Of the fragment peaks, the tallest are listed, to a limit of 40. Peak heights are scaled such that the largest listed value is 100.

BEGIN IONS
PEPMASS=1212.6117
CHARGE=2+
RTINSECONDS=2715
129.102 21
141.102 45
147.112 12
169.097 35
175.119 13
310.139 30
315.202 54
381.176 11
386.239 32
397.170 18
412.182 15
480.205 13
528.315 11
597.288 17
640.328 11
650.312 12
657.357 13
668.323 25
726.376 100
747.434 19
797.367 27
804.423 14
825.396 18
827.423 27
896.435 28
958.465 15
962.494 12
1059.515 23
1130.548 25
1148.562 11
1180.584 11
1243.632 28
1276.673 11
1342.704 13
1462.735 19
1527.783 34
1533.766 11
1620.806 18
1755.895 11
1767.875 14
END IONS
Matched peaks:
- y1, 175.119
- b3, 386.239
- b5, 528.315
- b6-NH3, 640.328
- b6, 657.357
- y7, 747.434
- b7, 804.423
- b9, 962.494
- b11-H2O, 1130.548
- b11, 1148.562
- y12, 1276.673
- y14, 1462.735
- y15, 1533.766
- y16, 1620.806
- y17, 1767.875
Peptide call: KKEAAEFSAGEAELTDTLSALSR 0.90
Elemental formula: C103H170N28O39
Error: -3.8 ppm
Backbone bonds with an ion: 9 of 22
Observed mass: 2423.209 Da

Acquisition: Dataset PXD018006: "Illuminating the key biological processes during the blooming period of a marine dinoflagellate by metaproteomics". Sample from Prorocentrum donghaiense. The digestion used trypsin. Instrument: Q Exactive HF; fragmentation: HCD.